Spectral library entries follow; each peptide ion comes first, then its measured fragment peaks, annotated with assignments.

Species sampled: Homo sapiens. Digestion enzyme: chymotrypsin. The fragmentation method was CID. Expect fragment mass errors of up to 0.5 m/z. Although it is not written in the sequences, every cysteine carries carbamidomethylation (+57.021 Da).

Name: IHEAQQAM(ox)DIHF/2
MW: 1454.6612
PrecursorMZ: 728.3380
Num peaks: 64
251.18 19 b2
303.21 10 y2
380.26 14 b3
416.25 12 y3
529.31 13
531.31 6 y4
547.28 19
551.36 8 a5
552.32 5
579.29 10 b5
589.35 5
613.98 6
623.37 9
628.94 100
631.78 7
636.71 5
637.47 5
639.85 5
642.05 5
645.07 5
645.81 32 b11^2
646.44 12
655.02 10
659.05 37
659.93 7
671.92 29 y11^2
678.32 11 y5
687.64 7
695.74 8
696.52 49
697.73 6
706.41 7
707.37 12 b6
710.43 31
711.39 7
719.19 27 p-18^2
719.98 11
749.28 17 y6
778.40 9 b7
786.83 9
860.40 6 y7-17
866.41 19
867.44 10
877.49 9 y7
908.36 12 b8-17
925.46 7 b8
942.73 18
943.62 5
962.76 6
988.47 7 y8-17
1005.48 7 y8
1019.28 5
1040.49 31 b9
1041.45 7 b9 13C
1076.53 24 y9
1077.53 5 y9 13C
1122.80 5
1123.63 5
1141.55 7
1153.59 25 b10
1154.56 7 b10 13C
1187.54 5 y10-18
1205.61 41 y10
1206.62 11 y10 13C
Estimated probability: 0.99

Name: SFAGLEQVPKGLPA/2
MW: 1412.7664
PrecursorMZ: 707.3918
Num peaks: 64
300.27 1
345.22 2 b4-18
396.29 3
448.29 1
458.29 3 b5-18
476.27 3 b5
558.11 7
577.36 3 a6
582.38 43 y6
583.37 17 y6 13C
584.45 2
587.32 3 b6-18
588.33 2
590.63 6
591.60 1
598.41 1
600.36 5
601.02 8
605.48 8 b6 or b12-18^2
606.39 3
614.30 10 b12^2
614.93 17
642.52 2
654.07 2
662.80 4
663.46 6 y7-18
664.56 3 y7-18 13C
681.43 10 y7
682.46 5 y7 13C
689.56 1
690.44 1
695.68 1
698.70 4
715.39 2 b7-18
716.37 2
733.39 4 b7
734.36 2 b7 13C
792.46 4 y8-17
793.47 2 y8-17 13C
804.46 2
809.54 5 y8
810.48 3 y8 13C
814.45 9 b8-18
815.41 8
816.39 2
832.45 25 b8
833.41 17 b8 13C
834.42 3
886.18 2
914.64 3
938.54 10 y9
939.53 7 y9 13C
954.76 1
993.58 2
994.58 2
1014.48 2
1057.55 1 b10
1108.67 2 y11
1109.65 2
1114.61 2 b11
1115.62 2
1227.72 78 b12
1228.61 100
1229.66 21
Estimated probability: 0.99

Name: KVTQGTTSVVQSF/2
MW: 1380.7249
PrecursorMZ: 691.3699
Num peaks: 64
228.18 7 b2
253.16 19 y2
329.24 5 b3
363.19 19 y3-18
364.18 8
381.19 26 y3
440.24 4 b4-17
443.14 7
451.90 6
457.23 5 b4
461.22 5
462.26 12 y4-18
463.25 5
470.16 6
480.27 22 y4
487.23 15
501.30 7
509.61 5
542.32 7
547.44 6
556.49 15
560.22 23
565.32 20 b11^2
572.29 7
579.38 5 y5
582.24 4
586.17 6
591.07 20
595.23 5
596.26 4
600.02 56 b12-18^2
608.98 63 b12^2
615.36 15 b6
616.45 6 b6 13C
618.01 6
625.55 4
647.49 5
655.35 8
656.25 4
664.52 8
666.42 11 y6
667.50 4 y6 13C
668.52 5
669.74 9
673.36 57
674.12 22
676.21 5
679.49 8
682.52 100 p-18^2
716.40 13 b7
767.39 10 y7
798.48 7
803.46 9 b8
884.54 5 b9-18
902.49 81 b9
903.50 17 b9 13C
905.65 8
925.45 11 y9
1001.58 98 b10
1002.58 23 b10 13C
1053.51 9 y10
1129.65 74 b11
1130.61 17 b11 13C
1154.53 7 y11
Estimated probability: 0.99

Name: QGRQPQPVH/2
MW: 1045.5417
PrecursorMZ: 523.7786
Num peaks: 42
156.03 3 y1
339.84 1
352.25 5 y3
377.25 1
396.77 1
402.31 2
409.42 1
421.44 1
423.35 1
432.43 2
437.45 1
440.93 1
446.25 2 b8^2
459.52 1
466.53 1
470.34 2
478.43 1
480.28 1
482.51 2
483.55 1
488.17 1
491.86 4
492.88 1
494.83 1
497.50 1
500.53 1
501.42 2
505.24 2
506.19 12
507.14 4
511.83 5
514.65 20 p-18^2
515.38 100
517.80 2
577.31 1
678.39 2 b6-17
695.35 7 b6
696.28 2 b6 13C
874.51 5 b8-17
875.48 1 b8-17 13C
891.48 12 b8
892.51 3 b8 13C
Estimated probability: 0.99